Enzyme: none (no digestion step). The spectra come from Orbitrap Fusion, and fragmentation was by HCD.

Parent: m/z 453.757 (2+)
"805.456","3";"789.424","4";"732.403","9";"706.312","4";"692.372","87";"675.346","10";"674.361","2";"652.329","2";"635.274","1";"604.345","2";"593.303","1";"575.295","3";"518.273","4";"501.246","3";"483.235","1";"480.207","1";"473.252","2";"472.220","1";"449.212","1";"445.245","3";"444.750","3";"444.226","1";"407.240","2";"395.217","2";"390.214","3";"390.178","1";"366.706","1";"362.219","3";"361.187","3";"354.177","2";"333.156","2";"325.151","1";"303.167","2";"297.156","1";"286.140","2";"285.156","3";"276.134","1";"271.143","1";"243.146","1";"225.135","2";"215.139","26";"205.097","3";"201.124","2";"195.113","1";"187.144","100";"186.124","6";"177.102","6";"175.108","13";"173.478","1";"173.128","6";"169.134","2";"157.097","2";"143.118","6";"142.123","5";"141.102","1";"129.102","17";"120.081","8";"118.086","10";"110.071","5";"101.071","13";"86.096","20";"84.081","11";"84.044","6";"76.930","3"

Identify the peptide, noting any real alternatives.
- TIGKGFQGV 0.99

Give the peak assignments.
  118.086 y1
  175.108 y2
  303.167 y3
  692.372 y7
  805.456 y8
  215.139 b2
  604.345 b6
  732.403 b7
  366.706 b7 2+
  789.424 b8
  395.217 b8 2+
  157.097 y2-H2O
  285.156 y3-H2O
  286.140 y3-NH3
  675.346 y7-NH3
  187.144 a2
  444.750 precursor-H2O 2+
  445.245 precursor-NH3 2+
  177.102 internal GF-CO
  186.124 internal GK
  205.097 internal GF
  243.146 internal GKG
  276.134 internal FQ
  333.156 internal GFQ
  390.178 internal GFQG
  390.214 internal GKGF
  84.044 immonium Q-NH3
  84.081 immonium K-NH3
  86.096 immonium L/I
  101.071 immonium Q
  120.081 immonium F

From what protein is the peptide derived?
Large ribosomal subunit protein uL3m (MRPL3, P09001), residues 210 to 218.

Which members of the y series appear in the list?
y1, y2, y3, y7 and y8.

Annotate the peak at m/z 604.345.
The m/z 604.345 peak is b6, meaning the first 6 residues (TIGKGF), charge 1+.

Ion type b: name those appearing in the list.
b2, b6, b7 and b8.